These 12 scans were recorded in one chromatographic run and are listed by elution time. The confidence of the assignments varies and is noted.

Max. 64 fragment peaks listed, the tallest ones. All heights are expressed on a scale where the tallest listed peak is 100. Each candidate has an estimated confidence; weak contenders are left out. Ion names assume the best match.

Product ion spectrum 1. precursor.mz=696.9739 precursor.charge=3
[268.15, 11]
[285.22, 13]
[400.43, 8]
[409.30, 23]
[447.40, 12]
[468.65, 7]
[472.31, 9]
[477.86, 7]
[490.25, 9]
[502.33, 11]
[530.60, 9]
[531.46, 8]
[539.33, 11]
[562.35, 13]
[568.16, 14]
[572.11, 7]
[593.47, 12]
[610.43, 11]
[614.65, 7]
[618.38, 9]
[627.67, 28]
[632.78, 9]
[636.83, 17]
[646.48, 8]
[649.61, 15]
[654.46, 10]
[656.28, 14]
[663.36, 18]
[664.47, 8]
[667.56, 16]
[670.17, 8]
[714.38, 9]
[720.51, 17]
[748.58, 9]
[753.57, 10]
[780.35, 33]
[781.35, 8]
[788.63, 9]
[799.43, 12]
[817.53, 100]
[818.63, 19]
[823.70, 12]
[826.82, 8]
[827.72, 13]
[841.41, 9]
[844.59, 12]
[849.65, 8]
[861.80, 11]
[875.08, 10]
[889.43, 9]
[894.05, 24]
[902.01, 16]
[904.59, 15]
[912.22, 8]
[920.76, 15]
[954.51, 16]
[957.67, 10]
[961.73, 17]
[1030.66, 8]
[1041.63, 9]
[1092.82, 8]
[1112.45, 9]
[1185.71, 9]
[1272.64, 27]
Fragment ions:
285.22 b2
400.43 y8-H2O(2+)
409.30 y8(2+)
447.40 y4
477.86 b8(2+)
562.35 y5
593.47 b11(2+)
610.43 b5
636.83 b12(2+)
663.36 y6
664.47 y6 M+1
667.56 b6
720.51 y7
780.35 b7
781.35 b7 M+1
799.43 y8-H2O
817.53 y8
818.63 y8 M+1
904.59 y9
954.51 b8
961.73 y10
1041.63 b9
1185.71 b11
1272.64 b12
What it could be:
#1 M[+15.9949]HPVEGIC[+71.0371]SSGSPGTDSQGR, favoured, 70%

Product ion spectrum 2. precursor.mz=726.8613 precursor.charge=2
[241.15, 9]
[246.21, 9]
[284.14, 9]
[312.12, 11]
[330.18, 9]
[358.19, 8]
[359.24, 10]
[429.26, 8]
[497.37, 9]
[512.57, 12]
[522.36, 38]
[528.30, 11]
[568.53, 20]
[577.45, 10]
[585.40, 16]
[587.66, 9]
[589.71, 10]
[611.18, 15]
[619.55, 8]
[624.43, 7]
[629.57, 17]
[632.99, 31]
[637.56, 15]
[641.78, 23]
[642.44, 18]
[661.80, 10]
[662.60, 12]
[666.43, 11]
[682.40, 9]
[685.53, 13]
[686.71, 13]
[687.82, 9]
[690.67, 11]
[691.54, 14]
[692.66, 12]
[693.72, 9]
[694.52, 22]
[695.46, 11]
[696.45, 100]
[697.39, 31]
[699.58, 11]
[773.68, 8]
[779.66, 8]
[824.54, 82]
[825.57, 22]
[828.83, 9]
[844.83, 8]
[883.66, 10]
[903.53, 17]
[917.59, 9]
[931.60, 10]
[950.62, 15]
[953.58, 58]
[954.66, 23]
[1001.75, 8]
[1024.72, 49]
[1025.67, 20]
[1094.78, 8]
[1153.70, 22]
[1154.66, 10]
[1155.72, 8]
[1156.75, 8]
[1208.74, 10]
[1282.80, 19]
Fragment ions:
246.21 y2
359.24 y3
429.26 b4
522.36 y4
577.45 y9(2+)
632.99 y10-H2O(2+)
691.54 y11(2+)
696.45 y5
697.39 y5 M+1
824.54 y6
825.57 y6 M+1
903.53 a8
931.60 b8
953.58 y7
954.66 y7 M+1
1024.72 y8
1025.67 y8 M+1
1094.78 b9
1153.70 y9
1154.66 y9 M+1
1282.80 y10
What it could be:
#1 AVEEAEKC[+71.0371]YLAR, favoured, 75%

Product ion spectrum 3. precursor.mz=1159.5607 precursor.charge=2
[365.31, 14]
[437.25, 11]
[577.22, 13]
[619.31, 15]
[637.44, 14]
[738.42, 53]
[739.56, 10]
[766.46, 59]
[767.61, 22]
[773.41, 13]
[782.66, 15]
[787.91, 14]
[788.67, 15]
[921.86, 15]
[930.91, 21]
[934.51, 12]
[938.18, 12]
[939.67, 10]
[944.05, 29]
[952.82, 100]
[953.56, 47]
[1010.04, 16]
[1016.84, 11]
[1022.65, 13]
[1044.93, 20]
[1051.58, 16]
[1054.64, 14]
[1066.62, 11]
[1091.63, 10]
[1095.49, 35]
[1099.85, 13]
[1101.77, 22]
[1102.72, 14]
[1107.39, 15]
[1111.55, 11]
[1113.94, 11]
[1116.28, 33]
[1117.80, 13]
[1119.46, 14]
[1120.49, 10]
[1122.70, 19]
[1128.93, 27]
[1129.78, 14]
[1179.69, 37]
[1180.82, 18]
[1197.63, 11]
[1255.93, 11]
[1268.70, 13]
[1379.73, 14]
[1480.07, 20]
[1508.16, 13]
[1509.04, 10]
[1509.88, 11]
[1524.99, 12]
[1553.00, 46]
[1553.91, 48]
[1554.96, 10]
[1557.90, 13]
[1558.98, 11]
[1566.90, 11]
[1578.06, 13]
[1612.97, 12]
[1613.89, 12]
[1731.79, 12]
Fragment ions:
437.25 b4
619.31 b6-H2O
637.44 y5 or b6
738.42 a7
766.46 b7
767.61 b7 M+1
934.51 b9-NH3
939.67 y8
1010.04 y18(2+)
1122.70 y10-NH3
1179.69 b11
1180.82 b11 M+1
1268.70 y11
1379.73 b13
1553.00 y14
1553.91 y14 M+1
What it could be:
#1 IVSDISEGQVETVQSSPTTYR with a sodium ion in place of a proton (+21.982 Da) (unlocalised), outside chance, 30%

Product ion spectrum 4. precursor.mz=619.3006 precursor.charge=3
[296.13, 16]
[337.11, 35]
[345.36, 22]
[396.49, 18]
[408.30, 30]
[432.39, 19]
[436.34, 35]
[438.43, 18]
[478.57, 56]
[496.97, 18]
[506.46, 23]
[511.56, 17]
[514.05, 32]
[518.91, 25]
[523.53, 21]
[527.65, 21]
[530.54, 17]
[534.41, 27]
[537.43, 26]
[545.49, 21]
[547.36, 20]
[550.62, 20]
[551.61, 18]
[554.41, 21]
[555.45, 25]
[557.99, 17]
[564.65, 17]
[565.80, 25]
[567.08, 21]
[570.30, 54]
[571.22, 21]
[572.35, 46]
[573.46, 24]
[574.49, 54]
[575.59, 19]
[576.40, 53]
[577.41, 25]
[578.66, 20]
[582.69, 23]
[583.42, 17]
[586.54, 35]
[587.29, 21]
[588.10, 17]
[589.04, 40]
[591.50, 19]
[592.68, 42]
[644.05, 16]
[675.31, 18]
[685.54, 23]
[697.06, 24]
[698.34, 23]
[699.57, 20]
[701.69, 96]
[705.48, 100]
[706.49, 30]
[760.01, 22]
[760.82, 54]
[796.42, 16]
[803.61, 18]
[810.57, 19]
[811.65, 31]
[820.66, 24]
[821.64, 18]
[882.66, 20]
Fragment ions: -
What it could be: no confident match

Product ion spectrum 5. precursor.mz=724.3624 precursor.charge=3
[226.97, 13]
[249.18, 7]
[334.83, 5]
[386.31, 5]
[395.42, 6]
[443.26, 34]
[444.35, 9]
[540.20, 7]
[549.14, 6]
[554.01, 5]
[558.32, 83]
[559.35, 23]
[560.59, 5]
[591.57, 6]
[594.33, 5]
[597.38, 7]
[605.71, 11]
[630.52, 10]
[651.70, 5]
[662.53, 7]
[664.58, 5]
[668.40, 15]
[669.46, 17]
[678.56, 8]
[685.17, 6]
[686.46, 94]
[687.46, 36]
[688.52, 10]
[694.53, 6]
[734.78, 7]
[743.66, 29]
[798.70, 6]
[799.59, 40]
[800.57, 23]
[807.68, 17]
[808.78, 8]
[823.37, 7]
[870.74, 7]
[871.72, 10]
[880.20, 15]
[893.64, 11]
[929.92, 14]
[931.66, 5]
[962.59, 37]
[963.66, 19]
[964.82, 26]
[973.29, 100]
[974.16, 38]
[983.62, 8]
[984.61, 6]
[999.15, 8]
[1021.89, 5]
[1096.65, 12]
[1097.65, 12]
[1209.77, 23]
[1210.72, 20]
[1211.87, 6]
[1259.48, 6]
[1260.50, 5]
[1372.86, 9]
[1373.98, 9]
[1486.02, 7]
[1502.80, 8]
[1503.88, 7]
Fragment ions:
386.31 y3
395.42 b4-H2O
443.26 y4
444.35 y4 M+1
558.32 y5
559.35 y5 M+1
605.71 b11(2+)
668.40 y6-H2O
669.46 y6-NH3
686.46 y6
687.46 y6 M+1
743.66 b13(2+)
798.70 b14-H2O(2+)
799.59 y7
800.57 y7 M+1
807.68 b14(2+)
880.20 y15(2+)
893.64 b16(2+)
929.92 y16(2+)
962.59 y8
963.66 y8 M+1
973.29 y17(2+)
999.15 b18(2+)
1096.65 b10
1209.77 b11
1210.72 b11 M+1
1372.86 b12
1373.98 b12 M+1
1486.02 b13
What it could be:
#1 LISVDTEHSNIYLQN[+0.9840]GPNR, secure, 98%
Order not shown by the fragments: D5-N10, P17-N18

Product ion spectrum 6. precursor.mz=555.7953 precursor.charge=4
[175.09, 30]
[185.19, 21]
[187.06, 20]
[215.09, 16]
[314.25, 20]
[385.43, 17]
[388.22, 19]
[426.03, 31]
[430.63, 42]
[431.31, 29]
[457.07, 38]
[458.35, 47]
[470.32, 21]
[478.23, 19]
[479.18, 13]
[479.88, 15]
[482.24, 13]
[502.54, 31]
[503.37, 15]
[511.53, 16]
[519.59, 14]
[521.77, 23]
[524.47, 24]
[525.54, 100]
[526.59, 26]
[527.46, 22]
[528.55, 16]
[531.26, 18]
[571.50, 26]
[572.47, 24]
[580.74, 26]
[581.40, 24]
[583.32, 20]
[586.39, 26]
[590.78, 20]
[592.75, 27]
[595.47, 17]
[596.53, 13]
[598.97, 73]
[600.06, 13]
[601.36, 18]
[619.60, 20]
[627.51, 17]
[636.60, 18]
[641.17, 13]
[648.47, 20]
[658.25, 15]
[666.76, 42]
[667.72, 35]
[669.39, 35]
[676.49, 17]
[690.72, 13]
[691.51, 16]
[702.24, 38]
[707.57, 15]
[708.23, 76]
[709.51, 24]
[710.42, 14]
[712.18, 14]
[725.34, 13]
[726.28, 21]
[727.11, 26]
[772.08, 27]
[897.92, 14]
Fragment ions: -
What it could be: not identified

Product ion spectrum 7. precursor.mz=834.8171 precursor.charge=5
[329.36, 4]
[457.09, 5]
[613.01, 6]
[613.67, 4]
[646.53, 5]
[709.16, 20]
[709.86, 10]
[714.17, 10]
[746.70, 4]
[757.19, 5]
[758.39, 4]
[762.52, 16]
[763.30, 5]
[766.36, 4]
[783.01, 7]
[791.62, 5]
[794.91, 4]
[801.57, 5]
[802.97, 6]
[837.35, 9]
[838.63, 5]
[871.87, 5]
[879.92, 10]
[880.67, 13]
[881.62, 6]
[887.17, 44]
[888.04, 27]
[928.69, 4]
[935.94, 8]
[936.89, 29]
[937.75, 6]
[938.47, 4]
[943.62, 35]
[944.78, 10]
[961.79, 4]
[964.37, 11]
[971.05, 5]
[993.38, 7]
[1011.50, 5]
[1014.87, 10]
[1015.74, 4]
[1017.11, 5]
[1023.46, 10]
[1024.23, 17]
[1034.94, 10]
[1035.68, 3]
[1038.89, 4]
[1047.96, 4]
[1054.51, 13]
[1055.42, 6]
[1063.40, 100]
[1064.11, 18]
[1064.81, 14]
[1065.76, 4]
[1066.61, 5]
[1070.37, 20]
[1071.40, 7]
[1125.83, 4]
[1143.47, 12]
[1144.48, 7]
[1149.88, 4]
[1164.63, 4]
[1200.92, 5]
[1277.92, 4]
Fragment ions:
709.16 y18(3+) or b20-H2O(3+)
762.52 y19(3+)
766.36 y6-H2O
837.35 b8-H2O or b16(2+)
887.17 b17(2+)
943.62 b18(2+)
964.37 y16(2+)
1011.50 y8
1023.46 b19(2+)
1063.40 y18(2+)
1143.47 y19(2+)
What it could be:
#1 KPPDADGC[+71.0371]LHADPDLGVLC[+57.0215]PTGC[+57.0215]QLQDTLVKQERPVR, outside chance, 30%

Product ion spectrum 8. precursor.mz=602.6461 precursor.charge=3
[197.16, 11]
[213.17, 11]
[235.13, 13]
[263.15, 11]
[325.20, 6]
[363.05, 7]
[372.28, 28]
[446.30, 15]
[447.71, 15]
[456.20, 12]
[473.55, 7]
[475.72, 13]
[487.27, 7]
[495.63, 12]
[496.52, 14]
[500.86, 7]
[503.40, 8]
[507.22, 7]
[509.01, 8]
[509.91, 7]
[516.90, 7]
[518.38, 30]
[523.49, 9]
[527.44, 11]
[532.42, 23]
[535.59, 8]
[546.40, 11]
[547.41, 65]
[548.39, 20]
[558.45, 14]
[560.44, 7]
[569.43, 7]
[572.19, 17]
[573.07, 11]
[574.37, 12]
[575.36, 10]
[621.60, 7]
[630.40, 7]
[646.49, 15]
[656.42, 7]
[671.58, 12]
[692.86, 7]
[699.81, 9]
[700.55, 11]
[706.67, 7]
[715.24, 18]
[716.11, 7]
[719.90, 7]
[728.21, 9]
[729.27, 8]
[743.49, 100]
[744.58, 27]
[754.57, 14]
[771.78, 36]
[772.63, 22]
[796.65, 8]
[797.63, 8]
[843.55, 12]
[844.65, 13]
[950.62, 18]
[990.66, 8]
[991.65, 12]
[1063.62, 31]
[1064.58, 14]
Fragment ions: -
What it could be: not identified

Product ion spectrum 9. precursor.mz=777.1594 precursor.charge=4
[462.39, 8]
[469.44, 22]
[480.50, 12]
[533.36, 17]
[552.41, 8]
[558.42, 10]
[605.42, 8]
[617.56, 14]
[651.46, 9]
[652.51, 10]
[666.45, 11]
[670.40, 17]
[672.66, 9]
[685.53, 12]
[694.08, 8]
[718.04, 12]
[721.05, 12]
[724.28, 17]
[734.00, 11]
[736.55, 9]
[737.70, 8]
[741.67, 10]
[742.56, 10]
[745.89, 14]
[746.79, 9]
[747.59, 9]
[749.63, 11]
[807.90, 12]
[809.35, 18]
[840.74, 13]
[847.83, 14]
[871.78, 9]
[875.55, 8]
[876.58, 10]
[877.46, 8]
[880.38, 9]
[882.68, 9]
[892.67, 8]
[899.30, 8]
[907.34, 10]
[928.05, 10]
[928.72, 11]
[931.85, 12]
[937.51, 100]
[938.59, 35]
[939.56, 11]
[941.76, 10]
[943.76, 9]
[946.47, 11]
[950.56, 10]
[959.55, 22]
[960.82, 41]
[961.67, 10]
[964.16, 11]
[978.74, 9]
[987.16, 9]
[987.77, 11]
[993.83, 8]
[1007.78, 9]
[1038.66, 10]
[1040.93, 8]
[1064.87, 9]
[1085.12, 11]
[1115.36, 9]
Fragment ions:
462.39 y4
533.36 y5
552.41 b5
670.40 y6
892.67 y16(2+) or b16(2+)
937.51 y9
938.59 y9 M+1
960.82 y26(3+) or b17(2+)
978.74 b9
1038.66 y10
1064.87 y19(2+)
1085.12 b19(2+)
1115.36 y20(2+)
What it could be:
#1 LLSHTLLVTLAC[+57.0215]HLPNDFTPAVHASLDK with a sodium ion in place of a proton (+21.982 Da) (unlocalised), probable, 90%

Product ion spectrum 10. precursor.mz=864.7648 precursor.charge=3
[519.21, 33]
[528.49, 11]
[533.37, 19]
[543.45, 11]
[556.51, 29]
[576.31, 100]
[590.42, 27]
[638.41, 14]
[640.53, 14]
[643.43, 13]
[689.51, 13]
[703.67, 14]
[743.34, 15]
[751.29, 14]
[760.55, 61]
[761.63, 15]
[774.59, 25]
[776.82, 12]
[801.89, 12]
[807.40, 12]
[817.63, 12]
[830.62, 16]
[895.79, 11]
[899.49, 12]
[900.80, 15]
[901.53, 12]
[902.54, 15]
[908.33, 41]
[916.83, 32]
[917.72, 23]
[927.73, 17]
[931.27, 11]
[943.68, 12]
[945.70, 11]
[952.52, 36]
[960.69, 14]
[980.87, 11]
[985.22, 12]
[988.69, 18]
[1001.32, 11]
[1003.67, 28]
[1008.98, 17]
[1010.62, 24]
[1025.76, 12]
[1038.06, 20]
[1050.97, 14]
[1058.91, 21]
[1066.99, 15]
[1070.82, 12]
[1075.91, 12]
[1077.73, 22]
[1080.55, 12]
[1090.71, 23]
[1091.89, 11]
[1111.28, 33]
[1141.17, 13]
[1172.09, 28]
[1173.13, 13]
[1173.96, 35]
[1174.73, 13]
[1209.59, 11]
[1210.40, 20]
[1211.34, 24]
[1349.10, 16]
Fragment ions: -
What it could be: no confident match

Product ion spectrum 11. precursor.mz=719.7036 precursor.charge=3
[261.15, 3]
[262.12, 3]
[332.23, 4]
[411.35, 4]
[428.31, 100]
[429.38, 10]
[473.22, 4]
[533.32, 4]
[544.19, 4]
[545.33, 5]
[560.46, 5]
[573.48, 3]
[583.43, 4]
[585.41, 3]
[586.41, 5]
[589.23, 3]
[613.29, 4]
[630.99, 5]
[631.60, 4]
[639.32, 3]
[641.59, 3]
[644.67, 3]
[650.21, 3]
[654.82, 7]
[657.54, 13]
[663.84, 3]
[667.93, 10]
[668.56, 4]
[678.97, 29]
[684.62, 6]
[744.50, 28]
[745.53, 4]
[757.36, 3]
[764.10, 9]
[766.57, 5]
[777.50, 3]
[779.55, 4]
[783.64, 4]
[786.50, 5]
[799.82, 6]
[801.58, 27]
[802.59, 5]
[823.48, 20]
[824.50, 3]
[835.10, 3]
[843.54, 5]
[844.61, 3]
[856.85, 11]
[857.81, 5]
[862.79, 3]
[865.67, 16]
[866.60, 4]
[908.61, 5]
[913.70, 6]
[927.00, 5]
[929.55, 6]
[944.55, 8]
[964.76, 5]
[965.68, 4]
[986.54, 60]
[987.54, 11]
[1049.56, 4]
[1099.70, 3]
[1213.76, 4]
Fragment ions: -
What it could be: no confident match

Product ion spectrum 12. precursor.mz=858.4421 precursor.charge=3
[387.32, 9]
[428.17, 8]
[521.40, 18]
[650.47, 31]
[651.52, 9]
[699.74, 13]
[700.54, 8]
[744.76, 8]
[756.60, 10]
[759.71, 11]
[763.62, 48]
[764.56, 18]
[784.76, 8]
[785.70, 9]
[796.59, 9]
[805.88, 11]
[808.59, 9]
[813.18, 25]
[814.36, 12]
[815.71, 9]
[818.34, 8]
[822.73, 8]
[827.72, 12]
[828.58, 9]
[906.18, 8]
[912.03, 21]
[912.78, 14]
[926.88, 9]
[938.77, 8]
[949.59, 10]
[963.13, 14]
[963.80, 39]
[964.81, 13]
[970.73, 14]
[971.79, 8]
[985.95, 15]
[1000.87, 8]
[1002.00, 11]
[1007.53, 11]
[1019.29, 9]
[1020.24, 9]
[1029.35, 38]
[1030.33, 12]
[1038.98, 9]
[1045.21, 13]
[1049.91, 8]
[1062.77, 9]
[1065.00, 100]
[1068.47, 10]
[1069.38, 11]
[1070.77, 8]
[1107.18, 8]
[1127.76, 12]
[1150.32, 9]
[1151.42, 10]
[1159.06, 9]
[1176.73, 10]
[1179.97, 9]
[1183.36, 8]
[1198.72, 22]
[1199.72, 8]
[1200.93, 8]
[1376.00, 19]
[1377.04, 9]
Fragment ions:
521.40 y4
650.47 y5
651.52 y5 M+1
699.74 y12(2+)
763.62 y6
764.56 y6 M+1
813.18 y14(2+)
906.18 b18(2+)
912.03 y16(2+)
949.59 b10
963.80 y8
964.81 y8 M+1
985.95 y17(2+)
1029.35 y18(2+)
1062.77 y9
1065.00 y19(2+)
1176.73 b12
What it could be:
#1 SSDGVASFVVNLPSEVTVLEFNIK plus a sodium ion in place of a proton (+21.982 Da), site not determined, probable, 90%

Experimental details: Derived from Ovis aries. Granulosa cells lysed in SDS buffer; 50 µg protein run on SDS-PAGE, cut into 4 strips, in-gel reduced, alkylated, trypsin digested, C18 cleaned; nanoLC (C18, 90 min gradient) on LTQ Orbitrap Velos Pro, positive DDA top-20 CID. Sample conditions: strain: Ile-de-France; material: granulosa cells from preovulatory follicles; fraction: gel band 1. Cleavage enzyme: trypsin. Tandem mass spectra were obtained on LTQ Orbitrap Velos. Fragment m/z values are accurate only to about 0.5.